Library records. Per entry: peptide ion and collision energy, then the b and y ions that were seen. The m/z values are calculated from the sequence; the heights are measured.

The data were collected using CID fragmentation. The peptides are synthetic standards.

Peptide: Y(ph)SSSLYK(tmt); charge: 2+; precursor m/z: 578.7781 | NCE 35
<peaks>
826.487 <7> <y5>
781.280 <20> <b6>
739.455 <8> <y4>
652.423 <13> <y3>
618.217 <31> <b5>
539.339 <100> <y2>
505.133 <6> <b4>
457.263 <1> <y6(2+)>
418.101 <5> <b3>
413.747 <5> <y5(2+)>
376.276 <46> <y1>
331.069 <8> <b2>
</peaks>

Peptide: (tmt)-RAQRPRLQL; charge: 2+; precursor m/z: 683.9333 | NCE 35
<peaks>
981.595 <25> <y8>
910.558 <5> <y7>
782.500 <10> <y6>
741.468 <30> <b4>
626.398 <100> <y5>
618.386 <62> <b8(2+)>
585.367 <13> <b3>
554.357 <23> <b7(2+)>
529.346 <5> <y4>
497.815 <30> <b6(2+)>
491.301 <3> <y8(2+)>
457.308 <7> <b2>
455.783 <8> <y7(2+)>
419.764 <3> <b5(2+)>
386.271 <15> <b1>
373.245 <2> <y3>
371.238 <2> <b4(2+)>
</peaks>

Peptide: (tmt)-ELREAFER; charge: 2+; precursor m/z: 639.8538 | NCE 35
<peaks>
1104.589 <100> <b7>
975.546 <11> <b6>
920.495 <28> <y7>
828.478 <6> <b5>
757.441 <25> <b4>
651.310 <14> <y5>
628.398 <14> <b3>
552.798 <42> <b7(2+)>
522.267 <44> <y4>
488.277 <11> <b6(2+)>
472.297 <8> <b2>
460.751 <97> <y7(2+)>
451.230 <6> <y3>
414.742 <3> <b5(2+)>
379.224 <3> <b4(2+)>
359.213 <36> <b1>
304.162 <3> <y2>
</peaks>

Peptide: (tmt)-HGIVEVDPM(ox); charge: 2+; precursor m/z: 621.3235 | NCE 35
<peaks>
979.541 <100> <b7>
875.418 <1> <y8>
864.514 <26> <b6>
765.446 <9> <b5>
705.312 <2> <y6>
636.403 <6> <b4>
606.244 <2> <y5>
538.801 <6> <b8(2+)>
537.335 <4> <b3>
490.274 <7> <b7(2+)>
477.201 <2> <y4>
383.226 <2> <b5(2+)>
378.133 <13> <y3>
367.229 <2> <b1>
263.106 <53> <y2>
</peaks>

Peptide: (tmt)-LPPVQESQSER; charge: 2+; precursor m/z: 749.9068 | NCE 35
<peaks>
1324.695 <5> <b10>
1156.559 <100> <y10>
1108.620 <2> <b8>
1059.506 <6> <y9>
980.561 <1> <b7>
962.454 <2> <y8>
893.529 <7> <b6>
863.385 <5> <y7>
764.487 <2> <b5>
735.327 <5> <y6>
636.428 <4> <b4>
606.284 <13> <y5>
578.783 <67> <y10(2+)>
530.257 <3> <y9(2+)>
481.731 <1> <y8(2+)>
343.254 <35> <b1>
</peaks>

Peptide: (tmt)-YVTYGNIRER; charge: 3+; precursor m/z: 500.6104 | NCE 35
<peaks>
1040.561 <1> <b7>
927.477 <12> <b6>
813.434 <17> <b5>
756.413 <13> <b4>
744.411 <6> <y6>
687.390 <6> <y5>
663.356 <100> <b9(2+)>
598.835 <33> <b8(2+)>
593.350 <80> <b3>
573.347 <6> <y4>
554.299 <43> <y9(2+)>
504.765 <1> <y8(2+)>
492.302 <30> <b2>
460.263 <6> <y3>
454.241 <12> <y7(2+)>
393.234 <20> <b1>
372.709 <12> <y6(2+)>
344.198 <6> <y5(2+)>
304.162 <17> <y2>
287.177 <10> <y4(2+)>
230.635 <14> <y3(2+)>
175.119 <41> <y1>
</peaks>

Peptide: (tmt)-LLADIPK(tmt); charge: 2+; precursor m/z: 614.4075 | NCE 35
<peaks>
885.561 <23> <y6>
772.477 <19> <y5>
755.486 <35> <b5>
701.440 <14> <y4>
642.402 <100> <b4>
586.413 <100> <y3>
527.375 <16> <b3>
473.328 <68> <y2>
456.338 <23> <b2>
386.742 <1> <y5(2+)>
376.276 <20> <y1>
343.254 <23> <b1>
</peaks>

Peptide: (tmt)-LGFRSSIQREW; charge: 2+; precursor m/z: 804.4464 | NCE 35
<peaks>
1265.639 <1> <y10>
1118.652 <6> <b8>
990.593 <3> <b7>
905.448 <11> <y7>
877.509 <3> <b6>
818.416 <6> <y6>
731.383 <11> <y5>
703.445 <37> <b4>
702.401 <100> <b10(2+)>
637.880 <44> <b9(2+)>
633.323 <6> <y10(2+)>
618.299 <4> <y4>
604.812 <1> <y9(2+)>
559.830 <4> <b8(2+)>
547.344 <4> <b3>
495.800 <2> <b7(2+)>
490.241 <1> <y3>
400.276 <3> <b2>
343.254 <4> <b1>
</peaks>